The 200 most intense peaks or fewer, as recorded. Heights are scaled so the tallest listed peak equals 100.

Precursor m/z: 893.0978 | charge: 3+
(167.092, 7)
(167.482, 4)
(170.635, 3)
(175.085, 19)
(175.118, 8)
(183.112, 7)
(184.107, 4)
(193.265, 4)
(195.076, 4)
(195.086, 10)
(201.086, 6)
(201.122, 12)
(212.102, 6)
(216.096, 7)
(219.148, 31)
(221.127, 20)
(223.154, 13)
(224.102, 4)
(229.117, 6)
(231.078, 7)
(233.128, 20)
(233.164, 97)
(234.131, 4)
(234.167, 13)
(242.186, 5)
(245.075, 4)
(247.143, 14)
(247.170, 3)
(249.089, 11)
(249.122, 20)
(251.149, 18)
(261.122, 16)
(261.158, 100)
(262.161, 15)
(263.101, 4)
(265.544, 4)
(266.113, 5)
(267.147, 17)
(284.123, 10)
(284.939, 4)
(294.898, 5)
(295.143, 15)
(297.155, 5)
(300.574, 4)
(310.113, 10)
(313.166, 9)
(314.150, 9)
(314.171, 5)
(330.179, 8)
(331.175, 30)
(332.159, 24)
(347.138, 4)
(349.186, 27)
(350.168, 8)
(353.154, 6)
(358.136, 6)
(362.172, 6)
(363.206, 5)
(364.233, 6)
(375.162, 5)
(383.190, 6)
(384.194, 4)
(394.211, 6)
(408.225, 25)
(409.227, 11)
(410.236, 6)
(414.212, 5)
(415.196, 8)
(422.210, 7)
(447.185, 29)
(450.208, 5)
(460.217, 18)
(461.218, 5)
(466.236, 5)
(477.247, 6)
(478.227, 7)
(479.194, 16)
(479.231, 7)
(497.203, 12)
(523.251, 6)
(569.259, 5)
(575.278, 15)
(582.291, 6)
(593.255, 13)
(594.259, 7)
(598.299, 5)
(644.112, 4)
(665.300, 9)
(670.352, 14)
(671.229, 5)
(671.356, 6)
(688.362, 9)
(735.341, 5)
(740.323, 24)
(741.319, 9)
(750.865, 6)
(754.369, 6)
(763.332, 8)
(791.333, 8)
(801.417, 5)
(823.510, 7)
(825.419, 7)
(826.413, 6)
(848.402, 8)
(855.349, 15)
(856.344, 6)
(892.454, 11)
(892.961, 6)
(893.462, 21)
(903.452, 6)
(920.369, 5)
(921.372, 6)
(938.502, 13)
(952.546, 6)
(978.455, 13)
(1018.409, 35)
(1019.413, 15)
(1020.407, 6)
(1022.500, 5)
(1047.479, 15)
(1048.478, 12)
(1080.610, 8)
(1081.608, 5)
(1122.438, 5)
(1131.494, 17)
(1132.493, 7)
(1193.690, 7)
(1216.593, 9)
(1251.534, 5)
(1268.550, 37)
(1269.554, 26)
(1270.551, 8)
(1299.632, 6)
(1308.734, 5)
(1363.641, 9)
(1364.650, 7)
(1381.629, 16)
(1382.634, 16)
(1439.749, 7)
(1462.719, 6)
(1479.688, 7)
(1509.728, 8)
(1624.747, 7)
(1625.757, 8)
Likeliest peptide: LFFVTNPYADKIHIYDFDEW[Oxidation]K
Conf.: 75%
Not ruled out: -
Fragment matches:
- 349.186: y2
- 478.227: y3
- 593.255: y4
- 740.323: y5
- 855.349: y6
- 1018.409: y7
- 1131.494: y8
- 1268.550: y9
- 1381.629: y10
- 1509.728: y11
- 1624.747: y12
- 848.402: y13++
- 978.455: y15++
- 261.158: b2
- 408.225: b3
- 331.175: y2-H2O
- 332.159: y2-NH3
- 460.217: y3-H2O
- 1251.534: y9-NH3
- 801.417: b7-H2O
- 233.164: a2
- 183.112: int VT-H2O
- 184.107: int NP-CO
- 201.122: int VT
- 212.102: int NP
- 216.096: int TN
- 219.148: int FV-CO
- 223.154: int IH-CO
- 233.128: int PY-CO
- 242.186: int KI
- 245.075: int DE
- 247.143: int FV
- 251.149: int IH
- 261.122: int PY
- 263.101: int DF
- 267.147: int FF-CO
- 295.143: int FF
- 364.233: int IHI
- 375.162: int NPY
- 394.211: int FFV
- 414.212: int HIY
- 447.185: int PYAD
- 575.278: int PYADK
- 688.362: int PYADKI
- 234.131: int PY-CO 13C
- 234.167: a2 13C
- 262.161: b2 13C
- 409.227: b3 13C
- 461.218: y3-H2O 13C
- 594.259: y4 13C
- 1019.413: y7 13C
- 1132.493: y8 13C
- 1269.554: y9 13C
- 1270.551: y9 13C2
- 1382.634: y10 13C
- 1625.757: y12 13C

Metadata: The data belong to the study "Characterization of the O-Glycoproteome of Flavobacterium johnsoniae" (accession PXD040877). The sample is from Flavobacterium johnsoniae UW101. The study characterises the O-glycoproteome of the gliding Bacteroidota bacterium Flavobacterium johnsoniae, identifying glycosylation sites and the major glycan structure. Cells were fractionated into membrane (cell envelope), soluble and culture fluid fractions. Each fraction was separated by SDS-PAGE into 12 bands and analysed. Digestion protease: trypsin. Data were collected on Orbitrap Fusion Lumos.